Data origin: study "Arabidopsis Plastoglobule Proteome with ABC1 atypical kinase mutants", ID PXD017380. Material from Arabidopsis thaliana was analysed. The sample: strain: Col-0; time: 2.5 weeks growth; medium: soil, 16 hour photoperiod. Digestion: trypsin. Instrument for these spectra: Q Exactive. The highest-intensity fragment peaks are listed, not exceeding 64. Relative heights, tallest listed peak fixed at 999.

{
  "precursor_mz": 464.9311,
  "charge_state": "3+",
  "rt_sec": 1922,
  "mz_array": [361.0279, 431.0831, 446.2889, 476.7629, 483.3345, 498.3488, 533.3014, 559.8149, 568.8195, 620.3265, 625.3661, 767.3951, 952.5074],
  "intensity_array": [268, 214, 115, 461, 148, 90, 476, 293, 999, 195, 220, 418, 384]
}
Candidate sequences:
1) [Acetyl]-TIALGKFTKDEK, secure, 99%
Modified residues: acetylation on the N-terminus
Monoisotopic mass: 1391.7660 Da
Precursor error: +3.9 ppm
Protein: Photosystem II D2 protein (psbD, P56761)
Protein's organism: Arabidopsis thaliana
Order not shown by the fragments: G5-K6, T8-K12
Identified fragments:
476.7629,y(8) 2+
533.3014,y(9) 2+
559.8149,y(10)-H2O 2+
568.8195,y(10) 2+
620.3265,y(5)
625.3661,y(11) 2+
767.3951,y(6)
952.5074,y(8)